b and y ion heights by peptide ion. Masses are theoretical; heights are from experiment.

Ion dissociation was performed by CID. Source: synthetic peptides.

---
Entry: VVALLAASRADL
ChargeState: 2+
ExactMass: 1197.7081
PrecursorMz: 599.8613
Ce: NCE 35
m_z: [1099.647,1067.621,1000.579,952.594,929.541,881.557,816.457,725.456,703.373,638.424,632.336,567.386,561.299,550.327,534.314,496.349,476.801,474.267,465.274,441.282,408.732,383.265,352.190,318.166,270.181,247.129,199.144]
int: [1,20,3,46,2,34,7,13,18,15,13,12,14,1,100,15,9,16,1,37,1,5,1,7,2,17,1]
label: ["y11","b11","y10","b10","y9","b9","y8","b8","y7","b7","y6","b6","y5","y11++","b11++","b5","b10++","y4","y9++","b9++","y8++","b4","y7++","y3","b3","y2","b2"]

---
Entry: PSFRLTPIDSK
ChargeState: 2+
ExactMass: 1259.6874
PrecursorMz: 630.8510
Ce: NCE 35
m_z: [1163.642,1114.589,1076.610,1027.557,929.541,912.530,799.446,773.440,702.393,660.356,601.346,582.325,559.309,557.798,538.809,514.282,488.262,465.274,462.256,400.227,387.224,349.172,332.160,330.682,301.176,280.158,234.145,185.092]
int: [1,8,1,100,3,15,1,3,24,3,9,5,22,6,3,3,3,2,1,1,1,5,2,1,2,1,38,2]
label: ["y10","b10","y9","b9","y8","b8","b7","y7","b6","y6","b5","y10++","y5","b10++","y9++","b9++","b4","y8++","y4","b7++","y7++","y3","b3","y6++","b5++","y5++","y2","b2"]

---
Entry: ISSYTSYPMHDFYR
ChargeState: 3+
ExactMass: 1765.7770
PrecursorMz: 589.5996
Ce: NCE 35
m_z: [1316.573,1215.525,1128.493,1030.455,965.430,899.415,868.377,827.354,802.362,796.840,783.838,740.322,737.337,715.308,658.790,641.774,639.298,608.266,600.278,564.750,552.266,485.251,483.219,451.219,369.172,338.182,288.155,243.129,201.123,175.119]
int: [1,1,1,1,3,1,1,40,1,1,100,14,1,1,28,1,1,10,1,6,2,1,8,1,1,1,1,1,6,1]
label: ["y10","y9","y8","b9","y7","b8","y6","y13++","b7","b13++","y12++","y11++","y5","b12++","y10++","b11++","b6","y9++","y4","y8++","b5","y3","y7++","b4","y5++","y2","b3","y3++","b2","y1"]

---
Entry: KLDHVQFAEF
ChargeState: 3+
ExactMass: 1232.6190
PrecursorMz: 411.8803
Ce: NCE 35
m_z: [939.505,877.420,868.468,721.399,641.293,593.341,553.269,534.777,513.234,496.727,494.272,470.256,439.214,434.737,366.166,361.203,357.213,297.174,295.129,242.186,179.110,166.086]
int: [1,1,1,1,1,1,1,100,1,1,1,8,1,1,1,1,1,1,1,1,1,12]
label: ["b8","y7","b7","b6","y5","b5","y9++","b9++","y4","y8++","b4","b8++","y7++","b7++","y3","b6++","b3","b5++","y2","b2","b3++","y1"]

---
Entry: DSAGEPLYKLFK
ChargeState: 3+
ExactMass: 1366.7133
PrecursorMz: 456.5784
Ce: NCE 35
m_z: [1165.662,1094.625,1074.547,1037.603,961.463,908.560,833.368,811.508,698.424,670.304,626.850,611.311,583.334,557.220,547.816,535.360,519.305,481.235,454.784,407.265,406.257,349.715,331.125,294.181,274.103,268.184,204.136,203.066,147.113]
int: [1,1,1,1,1,1,1,1,3,2,8,1,68,2,100,1,5,1,1,3,2,1,1,1,2,1,1,9,1]
label: ["y10","y9","b10","y8","b9","y7","b8","y6","y5","b7","y11++","b11++","y10++","b6","y9++","y4","y8++","b9++","y7++","y3","y6++","y5++","b4","y2","b3","y4++","y3++","b2","y1"]

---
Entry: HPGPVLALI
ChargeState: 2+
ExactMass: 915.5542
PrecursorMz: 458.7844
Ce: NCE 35
m_z: [785.467,779.503,682.450,672.383,625.428,601.346,488.262,429.307,393.237,389.193,336.695,316.223,301.176,292.140,245.186,235.119,132.102]
int: [48,1,2,37,1,7,2,2,100,1,13,4,1,1,11,3,3]
label: ["b8","y8","y7","b7","y6","b6","b5","y4","b8++","b4","b7++","y3","b6++","b3","y2","b2","y1"]